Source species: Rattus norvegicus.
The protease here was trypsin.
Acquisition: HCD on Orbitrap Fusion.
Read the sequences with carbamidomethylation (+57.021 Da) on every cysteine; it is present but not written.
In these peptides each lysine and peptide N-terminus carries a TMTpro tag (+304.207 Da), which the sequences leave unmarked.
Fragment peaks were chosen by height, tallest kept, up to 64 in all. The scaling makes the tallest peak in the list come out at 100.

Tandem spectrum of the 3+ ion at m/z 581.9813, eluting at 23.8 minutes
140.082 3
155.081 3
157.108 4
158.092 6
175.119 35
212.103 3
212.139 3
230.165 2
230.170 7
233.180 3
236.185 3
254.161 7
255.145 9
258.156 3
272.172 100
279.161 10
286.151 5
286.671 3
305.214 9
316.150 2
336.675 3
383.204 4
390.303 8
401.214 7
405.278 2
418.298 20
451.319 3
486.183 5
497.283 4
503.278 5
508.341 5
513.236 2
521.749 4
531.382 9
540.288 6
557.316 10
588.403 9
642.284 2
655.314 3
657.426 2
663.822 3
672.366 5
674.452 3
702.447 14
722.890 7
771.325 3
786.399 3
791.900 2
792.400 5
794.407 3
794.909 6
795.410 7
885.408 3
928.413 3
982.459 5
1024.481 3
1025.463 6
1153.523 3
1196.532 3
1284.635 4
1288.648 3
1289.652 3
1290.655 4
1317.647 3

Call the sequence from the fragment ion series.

Taking the precursor at m/z 581.9813 with its charge of 3+, we get a neutral mass of 1742.922 Da.

In the y series, reading runs from the C-terminus and begins at water plus a proton (19.018):
y1 175.119: +156.101 = R
y2 272.172: +97.053 = P
y3 401.214: +129.042 = E
y4 557.316: +156.102 = R
Difference between MH+ and the last y ion: 1186.61 = a gap that this step does not resolve

b ladder, read from the N-terminal end, beginning with a proton (1.007):
b1 418.298: +417.291 = L/I with the terminal +304.21
b2 531.382: +113.084 = L/I
b3 588.403: +57.021 = G
b4 702.447: +114.044 = N

b 702.447 plus y 557.316 differs from the neutral mass plus two protons by 485.17 = a gap that this step does not resolve

So far the sequence reads LLGN[gap 485.17]REPR, with masses in place of the unread parts. Read L as L or I.

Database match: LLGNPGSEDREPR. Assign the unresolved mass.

485.17 = PGSED (calculated 485.176)
Whole peptide: calculated 1742.924 Da, measured 1742.922.

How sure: confident
Identified fragments: y1 (175.119), y2 (272.172), y3 (401.214), y4 (557.316), y4++ (279.161), y5++ (336.675), y9++ (521.749), y12++ (663.822), b1 (418.298), b2 (531.382), b3 (588.403), b4 (702.447), b10++ (672.366), y1-H2O (157.108), y1-NH3 (158.092), y2-H2O (254.161), y2-NH3 (255.145), y3-H2O (383.204), y4-NH3 (540.288), y5-NH3 (655.314), y8-NH3 (928.413), y9-H2O (1024.481), y9-NH3 (1025.463), y9-NH3++ (513.236), y11-NH3 (1196.532), a1 (390.303), a4 (674.452), PG internal (155.081), NP internal (212.103), RE-CO internal (258.156), RE internal (286.151), PGSED internal (486.183), PGSEDR internal (642.284), whole tag (305.214)